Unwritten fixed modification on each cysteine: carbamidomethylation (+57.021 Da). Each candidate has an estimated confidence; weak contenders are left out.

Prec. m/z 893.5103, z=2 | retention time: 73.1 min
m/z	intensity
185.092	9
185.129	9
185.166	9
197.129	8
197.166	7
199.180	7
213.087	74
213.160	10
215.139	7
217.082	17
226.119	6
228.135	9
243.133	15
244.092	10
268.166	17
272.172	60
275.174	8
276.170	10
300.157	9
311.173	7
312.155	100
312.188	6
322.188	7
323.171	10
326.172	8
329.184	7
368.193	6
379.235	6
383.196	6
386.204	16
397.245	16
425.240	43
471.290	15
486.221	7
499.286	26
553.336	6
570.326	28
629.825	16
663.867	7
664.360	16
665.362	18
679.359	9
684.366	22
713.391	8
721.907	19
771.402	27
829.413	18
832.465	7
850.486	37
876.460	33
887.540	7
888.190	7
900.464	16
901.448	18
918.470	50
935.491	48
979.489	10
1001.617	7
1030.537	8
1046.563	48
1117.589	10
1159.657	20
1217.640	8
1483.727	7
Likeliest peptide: KGAELANSFKPDVIIAL
Confidence: 0.99
Calculated monoisotopic mass: 1785.0036 Da
Share of listed intensity explained: 40%
Backbone bonds with an ion: 9 of 16
Neutral mass: 1785.006 Da
Fragment matches:
| m/z | ion |
|---|---|
| 386.204 | b4 |
| 499.286 | b5 |
| 570.326 | b6 |
| 684.366 | b7 |
| 771.402 | b8 |
| 918.470 | b9 |
| 1046.563 | b10 |
| 629.825 | b12^2 |
| 679.359 | b13^2 |
| 185.129 | y2-18 |
| 368.193 | b4-18 |
| 900.464 | b9-18 |
| 901.448 | b9-17 |
| 471.290 | a5 |
| 312.155 | int PDV |
| 425.240 | int PDVI |

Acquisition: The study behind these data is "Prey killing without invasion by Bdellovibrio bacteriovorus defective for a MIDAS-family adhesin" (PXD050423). Experimental condition: organism: Escherichia coli prey with Bdellovibrio bacteriovorus predator; strain: B. bacteriovorus HD100 Δbd0875 on E. coli S17-1; material: empty bdelloplasts enriched by Percoll gradient; genotype: predator deletion of bd0875 (MIDAS adhesin). Protease used: trypsin. Fragmentation: HCD; instrument: Q Exactive.